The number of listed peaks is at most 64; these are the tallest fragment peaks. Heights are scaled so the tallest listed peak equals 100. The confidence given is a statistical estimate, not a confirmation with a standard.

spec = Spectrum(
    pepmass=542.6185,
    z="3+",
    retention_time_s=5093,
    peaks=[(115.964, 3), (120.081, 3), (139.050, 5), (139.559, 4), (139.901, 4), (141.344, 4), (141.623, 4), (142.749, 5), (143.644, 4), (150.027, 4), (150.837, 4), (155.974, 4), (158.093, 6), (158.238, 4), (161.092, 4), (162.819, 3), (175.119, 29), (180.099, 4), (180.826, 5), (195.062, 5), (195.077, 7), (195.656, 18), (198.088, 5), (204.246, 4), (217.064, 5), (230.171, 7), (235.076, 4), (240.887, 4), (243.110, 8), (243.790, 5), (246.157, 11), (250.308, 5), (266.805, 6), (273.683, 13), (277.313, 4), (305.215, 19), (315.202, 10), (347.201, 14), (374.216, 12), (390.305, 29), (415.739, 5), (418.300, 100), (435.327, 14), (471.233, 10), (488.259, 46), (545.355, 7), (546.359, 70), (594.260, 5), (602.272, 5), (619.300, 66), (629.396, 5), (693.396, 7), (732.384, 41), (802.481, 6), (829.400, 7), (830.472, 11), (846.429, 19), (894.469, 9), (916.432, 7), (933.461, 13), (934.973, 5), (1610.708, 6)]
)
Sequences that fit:
1) [TMTpro]-IQM[Oxidation]SNLMNQAR, probability 99%
Precursor mass error: -0.8 ppm
Bond coverage: 10 of 10
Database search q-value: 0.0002
Protein match: V-type proton ATPase subunit E 1 (Atp6v1e1, P50518)
Protein's organism: Mus musculus
Stretches of unproven order: none
Peak identities: {"y1": 175.119, "y2": 246.157, "y3": 374.216, "y4": 488.259, "y5": 619.300, "y6": 732.384, "y7": 846.429, "y8": 933.461, "b1": 418.300, "b2": 546.359, "b3": 693.396, "b5": 894.469, "y1-17": 158.093, "y4-17": 471.233, "y5-17": 602.272, "y7-17": 829.400, "y8-17": 916.432, "b3-64": 629.396, "b5-64": 830.472, "a1": 390.305, "int. M[Oxidation]S-18": 217.064, "int. M[Oxidation]S": 235.076, "int. NQ": 243.110, "intact tag": 305.215}

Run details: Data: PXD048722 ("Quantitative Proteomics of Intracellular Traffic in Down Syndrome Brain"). Source organism: Mus musculus. Sample conditions: strain: Ts65Dn x B6C3F1 offspring; material: cerebral cortex synaptic fraction; extract: Triton-insoluble synaptic fraction. Digestion of the proteins employed trypsin. Instrument | Orbitrap Fusion.